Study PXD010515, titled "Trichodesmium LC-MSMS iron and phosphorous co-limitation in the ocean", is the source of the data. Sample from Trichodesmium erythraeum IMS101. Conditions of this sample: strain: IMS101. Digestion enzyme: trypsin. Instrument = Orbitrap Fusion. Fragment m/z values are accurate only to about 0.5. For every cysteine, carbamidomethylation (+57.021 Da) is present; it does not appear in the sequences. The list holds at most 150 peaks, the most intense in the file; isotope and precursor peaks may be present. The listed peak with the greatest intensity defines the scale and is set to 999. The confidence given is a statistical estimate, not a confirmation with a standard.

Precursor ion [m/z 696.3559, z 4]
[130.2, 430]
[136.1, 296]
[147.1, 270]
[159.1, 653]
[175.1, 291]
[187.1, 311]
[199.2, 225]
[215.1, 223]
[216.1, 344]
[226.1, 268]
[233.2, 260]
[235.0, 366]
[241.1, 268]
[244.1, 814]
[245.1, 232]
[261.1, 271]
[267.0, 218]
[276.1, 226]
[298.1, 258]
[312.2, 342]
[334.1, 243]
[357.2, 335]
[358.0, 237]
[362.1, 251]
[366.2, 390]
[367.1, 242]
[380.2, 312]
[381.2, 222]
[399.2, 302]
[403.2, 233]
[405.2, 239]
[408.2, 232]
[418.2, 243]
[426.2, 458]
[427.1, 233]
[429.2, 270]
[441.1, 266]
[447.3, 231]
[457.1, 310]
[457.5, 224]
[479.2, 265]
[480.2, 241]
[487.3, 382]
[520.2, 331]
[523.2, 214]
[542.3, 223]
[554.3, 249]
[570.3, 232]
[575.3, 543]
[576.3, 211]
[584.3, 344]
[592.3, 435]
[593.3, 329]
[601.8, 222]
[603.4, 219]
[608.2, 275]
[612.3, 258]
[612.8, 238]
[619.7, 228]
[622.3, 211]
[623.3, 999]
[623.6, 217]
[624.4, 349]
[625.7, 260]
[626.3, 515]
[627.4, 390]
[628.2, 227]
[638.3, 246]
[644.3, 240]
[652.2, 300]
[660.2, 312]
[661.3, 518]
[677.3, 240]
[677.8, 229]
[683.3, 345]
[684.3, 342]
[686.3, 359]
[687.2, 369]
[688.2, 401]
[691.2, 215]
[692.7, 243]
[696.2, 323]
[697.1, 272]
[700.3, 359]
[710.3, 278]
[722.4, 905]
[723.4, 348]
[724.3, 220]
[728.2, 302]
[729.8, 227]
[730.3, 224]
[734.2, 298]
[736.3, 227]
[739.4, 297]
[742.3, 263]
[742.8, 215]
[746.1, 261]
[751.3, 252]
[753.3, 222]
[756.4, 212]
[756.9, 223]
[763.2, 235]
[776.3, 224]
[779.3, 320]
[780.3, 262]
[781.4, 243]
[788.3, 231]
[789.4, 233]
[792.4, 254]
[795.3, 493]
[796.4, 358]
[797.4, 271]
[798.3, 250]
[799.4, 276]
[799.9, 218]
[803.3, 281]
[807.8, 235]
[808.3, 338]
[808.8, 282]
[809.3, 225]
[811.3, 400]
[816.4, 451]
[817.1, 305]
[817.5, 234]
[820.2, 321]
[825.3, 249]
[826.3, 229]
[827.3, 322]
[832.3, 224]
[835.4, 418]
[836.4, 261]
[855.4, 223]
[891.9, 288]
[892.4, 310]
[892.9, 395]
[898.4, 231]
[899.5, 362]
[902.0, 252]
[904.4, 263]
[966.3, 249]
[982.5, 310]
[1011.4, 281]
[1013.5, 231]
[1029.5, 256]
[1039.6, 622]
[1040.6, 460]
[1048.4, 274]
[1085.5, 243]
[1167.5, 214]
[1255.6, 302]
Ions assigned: y5 (623.3) | y6 (722.4) | y2 (244.1) | imm(W) (159.1) | y9 (1039.6) | y9 iso1 (1040.6) | y7 (835.4) | y6 iso1 (723.4) | b13 2+ (808.3) | y3 (357.2) | b6-H2O (660.2) | y8 (982.5) | y1 (147.1) | y2-H2O (226.1) | y7 iso1 (836.4) | b3-NH3 (298.1) | b7 (825.3) | y10 (1167.5) | b5-H2O (523.2)
Plausible peptides:
  QGEEPHFKEWFLSQGFIVHELPK (almost certain)
Modified residues: none
Precursor error: +1.1 ppm
Intensity explained: 18%
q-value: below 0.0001
From protein: ornithine cyclodeaminase (Tery_4659, Q10VU6)
Location: 91-113
Residues whose order the peaks leave open: Q1-F7, K8-S13, H19-E20